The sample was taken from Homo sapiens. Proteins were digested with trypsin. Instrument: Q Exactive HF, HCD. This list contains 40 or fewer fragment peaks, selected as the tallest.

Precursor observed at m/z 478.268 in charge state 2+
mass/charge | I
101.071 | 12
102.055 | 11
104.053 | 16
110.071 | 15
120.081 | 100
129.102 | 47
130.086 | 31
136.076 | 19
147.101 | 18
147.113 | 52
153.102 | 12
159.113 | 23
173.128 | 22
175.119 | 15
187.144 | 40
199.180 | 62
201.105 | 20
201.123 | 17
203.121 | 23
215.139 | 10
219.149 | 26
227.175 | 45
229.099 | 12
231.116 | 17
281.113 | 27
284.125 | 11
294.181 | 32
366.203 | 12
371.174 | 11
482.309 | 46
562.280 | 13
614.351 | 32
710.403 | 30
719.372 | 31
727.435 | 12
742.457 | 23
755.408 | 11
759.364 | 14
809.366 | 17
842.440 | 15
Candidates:
1. LSFSQVFK (almost certain)
Mods: none | Chemical formula: C46H70N10O12 | Calculated monoisotopic mass: 954.5175 Da | Backbone bonds with an ion: 4 of 7 | Observed mass: 954.521 Da | Order not shown by the fragments: F3-V6
Assignments:
ion	m/z
immonium Q	101.071
immonium F	120.081
y1-H2O	129.102
y1-NH3	130.086
y1	147.113
a2	173.128
b2	201.123
y2	294.181
y6	755.408
y7	842.440